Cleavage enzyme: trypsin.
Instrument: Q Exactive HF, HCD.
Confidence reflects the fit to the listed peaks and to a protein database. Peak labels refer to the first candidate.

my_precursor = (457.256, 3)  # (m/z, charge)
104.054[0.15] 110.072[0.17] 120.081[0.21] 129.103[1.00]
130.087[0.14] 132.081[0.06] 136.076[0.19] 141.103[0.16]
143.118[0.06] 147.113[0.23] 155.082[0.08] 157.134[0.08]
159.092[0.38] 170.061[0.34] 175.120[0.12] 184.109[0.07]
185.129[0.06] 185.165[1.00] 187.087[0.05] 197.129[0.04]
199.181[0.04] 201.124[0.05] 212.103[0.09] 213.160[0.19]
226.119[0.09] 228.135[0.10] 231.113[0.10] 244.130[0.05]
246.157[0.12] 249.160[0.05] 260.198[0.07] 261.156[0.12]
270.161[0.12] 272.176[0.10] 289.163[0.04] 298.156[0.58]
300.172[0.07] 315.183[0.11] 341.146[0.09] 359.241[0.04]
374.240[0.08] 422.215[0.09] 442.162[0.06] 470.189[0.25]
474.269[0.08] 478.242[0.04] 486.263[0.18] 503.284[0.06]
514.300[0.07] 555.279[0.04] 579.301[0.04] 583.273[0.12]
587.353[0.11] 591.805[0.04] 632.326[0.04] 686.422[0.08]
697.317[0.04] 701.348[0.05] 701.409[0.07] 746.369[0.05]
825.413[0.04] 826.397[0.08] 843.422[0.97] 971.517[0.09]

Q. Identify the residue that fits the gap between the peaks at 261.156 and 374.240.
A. A difference of 113.084 is observed; it matches leucine or isoleucine (L/I), residue mass 113.084.

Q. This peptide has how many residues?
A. 11 residues long.

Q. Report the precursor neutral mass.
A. (m/z − 1.00728) × 3 = 1368.746 Da.

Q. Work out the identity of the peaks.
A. 147.113 y_1 +K, 261.156 y_2 +N, 374.240 y_3 +I, 503.284 y_4 +E, 632.326 y_5 +E, 746.369 y_6 +N, 843.422 y_7 +P, 422.215 y_7^2, 971.517 y_8 +K, 486.263 y_8^2, 579.301 y_9^2 +W, 213.160 b_2 +VL, 129.103 y_1-H2O, 130.087 y_1-NH3, 244.130 y_2-NH3, 825.413 y_7-H2O, 826.397 y_7-NH3, 185.165 a_2, 184.109 internal PN-CO, 212.103 internal PN, 228.135 internal IN, 272.176 internal LW-CO, 300.172 internal LW, 315.183 internal WK, 341.146 internal PNE, 470.189 internal PNEE, 583.273 internal PNEEI, 697.317 internal PNEEIN, 159.092 imm. W

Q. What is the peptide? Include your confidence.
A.
1) VLWKPNEEINK | confident

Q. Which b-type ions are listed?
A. b2.